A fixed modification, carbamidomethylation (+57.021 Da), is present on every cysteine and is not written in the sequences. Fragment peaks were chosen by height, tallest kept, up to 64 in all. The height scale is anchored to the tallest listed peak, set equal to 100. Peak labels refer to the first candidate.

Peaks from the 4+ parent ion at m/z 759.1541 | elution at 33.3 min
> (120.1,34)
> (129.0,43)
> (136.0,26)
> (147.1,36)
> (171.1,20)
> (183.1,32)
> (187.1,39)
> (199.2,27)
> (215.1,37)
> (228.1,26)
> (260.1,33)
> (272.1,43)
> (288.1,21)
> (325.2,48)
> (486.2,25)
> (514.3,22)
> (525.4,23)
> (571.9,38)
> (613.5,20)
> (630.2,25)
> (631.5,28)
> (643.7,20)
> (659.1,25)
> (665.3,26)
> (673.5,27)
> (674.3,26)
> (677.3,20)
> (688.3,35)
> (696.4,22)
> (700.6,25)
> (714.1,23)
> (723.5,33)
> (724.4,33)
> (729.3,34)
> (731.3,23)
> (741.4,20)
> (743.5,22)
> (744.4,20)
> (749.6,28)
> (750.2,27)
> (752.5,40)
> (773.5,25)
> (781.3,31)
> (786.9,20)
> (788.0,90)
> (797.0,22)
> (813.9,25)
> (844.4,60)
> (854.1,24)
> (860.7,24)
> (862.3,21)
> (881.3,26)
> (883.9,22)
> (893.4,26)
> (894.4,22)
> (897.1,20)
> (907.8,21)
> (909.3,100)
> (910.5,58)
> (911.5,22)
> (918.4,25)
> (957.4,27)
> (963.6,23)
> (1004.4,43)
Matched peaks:
* 909.3 = y9
* 788.0 = b16(2+)
* 844.4 = b17(2+)
* 910.5 = y9+i
* 129.0 = y1-H2O
* 147.1 = y1
* 688.3 = b13(2+)
* 781.3 = y7
* 957.4 = y20(2+) or b29-H2O(3+)
* 893.4 = b18(2+)
* 731.3 = b7-H2O
* 883.9 = b18-H2O(2+)
* 677.3 = y6-NH3
Suggested sequence: GDLHPTKEELAALAAGLPLNLGASMSSIEK
Assignment confidence: 90%
Calculated mass: 3032.5852 Da
Intensity explained: 29%
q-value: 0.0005
Source protein: Kismet, isoform C (kis, B7Z002)
Location: 5266-5295
Observed mass: 3032.587 Da

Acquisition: Species listed for the study: Drosophila melanogaster and Homo sapiens. The sample: strain: S2. Proteolysis was carried out with trypsin. Acquisition instrument: Orbitrap Fusion. Expect fragment mass errors of up to 0.5 m/z.